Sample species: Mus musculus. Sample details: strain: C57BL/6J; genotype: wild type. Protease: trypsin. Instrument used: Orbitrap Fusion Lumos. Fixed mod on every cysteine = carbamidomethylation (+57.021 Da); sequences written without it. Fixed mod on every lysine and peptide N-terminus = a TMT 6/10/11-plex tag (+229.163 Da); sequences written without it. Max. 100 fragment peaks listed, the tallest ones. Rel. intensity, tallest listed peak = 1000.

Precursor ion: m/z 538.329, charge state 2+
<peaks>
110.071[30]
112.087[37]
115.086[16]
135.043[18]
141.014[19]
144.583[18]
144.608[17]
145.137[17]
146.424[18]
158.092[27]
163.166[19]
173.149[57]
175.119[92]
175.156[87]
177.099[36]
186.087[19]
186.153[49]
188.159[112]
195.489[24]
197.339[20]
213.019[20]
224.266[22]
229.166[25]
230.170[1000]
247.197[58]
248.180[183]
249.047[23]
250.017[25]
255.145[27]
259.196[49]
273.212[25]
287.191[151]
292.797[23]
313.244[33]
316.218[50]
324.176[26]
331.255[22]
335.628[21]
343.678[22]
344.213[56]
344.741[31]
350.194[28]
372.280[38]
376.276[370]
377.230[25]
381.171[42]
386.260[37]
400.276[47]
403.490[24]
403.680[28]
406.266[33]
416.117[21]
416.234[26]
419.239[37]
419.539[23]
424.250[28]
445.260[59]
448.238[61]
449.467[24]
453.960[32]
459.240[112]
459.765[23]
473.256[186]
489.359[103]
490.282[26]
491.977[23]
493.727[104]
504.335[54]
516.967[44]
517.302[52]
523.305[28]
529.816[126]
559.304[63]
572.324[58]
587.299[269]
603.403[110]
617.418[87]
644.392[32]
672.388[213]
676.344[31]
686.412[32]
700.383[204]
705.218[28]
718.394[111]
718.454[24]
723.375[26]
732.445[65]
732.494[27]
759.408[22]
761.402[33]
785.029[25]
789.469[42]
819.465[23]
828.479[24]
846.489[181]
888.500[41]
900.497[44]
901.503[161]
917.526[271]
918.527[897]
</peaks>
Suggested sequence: GDAVAGK
Match probability: 0.60
Measured neutral mass: 1074.643 Da
Assigned peaks:
230.17: intact tag
259.20: a1
287.19: b1
376.28: y1
445.26: a3
473.26: b3
504.34: y3
529.82: precursor-NH3 2+
572.32: b4
603.40: y4
672.39: a6
700.38: b6
789.47: y6